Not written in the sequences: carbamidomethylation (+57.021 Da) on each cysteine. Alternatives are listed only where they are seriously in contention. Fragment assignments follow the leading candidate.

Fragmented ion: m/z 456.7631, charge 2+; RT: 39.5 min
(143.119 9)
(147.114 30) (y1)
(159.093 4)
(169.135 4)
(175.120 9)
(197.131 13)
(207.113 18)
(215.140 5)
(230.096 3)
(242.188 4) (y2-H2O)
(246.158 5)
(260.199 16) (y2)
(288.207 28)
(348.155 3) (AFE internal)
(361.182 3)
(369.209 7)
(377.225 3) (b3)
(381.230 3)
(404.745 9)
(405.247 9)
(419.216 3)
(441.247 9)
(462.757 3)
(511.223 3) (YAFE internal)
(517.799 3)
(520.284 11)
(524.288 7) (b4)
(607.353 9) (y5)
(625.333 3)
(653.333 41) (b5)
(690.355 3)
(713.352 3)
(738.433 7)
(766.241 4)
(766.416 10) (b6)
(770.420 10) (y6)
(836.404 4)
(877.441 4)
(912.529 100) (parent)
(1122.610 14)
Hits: {"K(me)YAFELK": "90%"}
Intensity explained: 54% | Cleavages seen: 6 of 6 | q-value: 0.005

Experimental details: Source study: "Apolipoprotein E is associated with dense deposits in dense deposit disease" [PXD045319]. The biological material was derived from Homo sapiens. The sample: material: laser-microdissected glomeruli (FFPE kidney biopsy); clinical group: C3 glomerulonephritis. The proteins were cleaved with trypsin.